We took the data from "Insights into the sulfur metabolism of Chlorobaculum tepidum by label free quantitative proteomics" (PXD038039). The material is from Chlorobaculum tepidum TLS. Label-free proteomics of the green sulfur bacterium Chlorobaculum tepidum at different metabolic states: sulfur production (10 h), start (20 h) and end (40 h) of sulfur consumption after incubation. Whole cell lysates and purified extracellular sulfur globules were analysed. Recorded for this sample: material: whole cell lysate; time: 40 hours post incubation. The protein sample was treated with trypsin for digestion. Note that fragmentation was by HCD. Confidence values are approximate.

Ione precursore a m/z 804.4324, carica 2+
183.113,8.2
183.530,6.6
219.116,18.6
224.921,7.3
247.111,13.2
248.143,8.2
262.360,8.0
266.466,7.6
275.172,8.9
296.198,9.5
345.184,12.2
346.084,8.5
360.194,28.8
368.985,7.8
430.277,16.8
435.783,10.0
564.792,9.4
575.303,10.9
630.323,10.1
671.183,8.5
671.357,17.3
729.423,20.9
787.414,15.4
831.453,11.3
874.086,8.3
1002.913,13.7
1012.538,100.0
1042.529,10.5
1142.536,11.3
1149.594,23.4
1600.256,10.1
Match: M[Oxidation]VLVHPADIADIAAR (90%)
PTMs: oxidation on M1
Calculated mass: 1606.8501 Da
Precursor error: +0.1 ppm
Protein's organism: Chlorobaculum tepidum
Neutral mass: 1606.850 Da
Fragment ions: b2-CH4SO (183.113), a2 (219.116), b2 (247.111), b3-CH4SO (296.198), b3 (360.194), y4 (430.277), y11^2+ (575.303), y7 (729.423), y10 (1012.538), y11 (1149.594)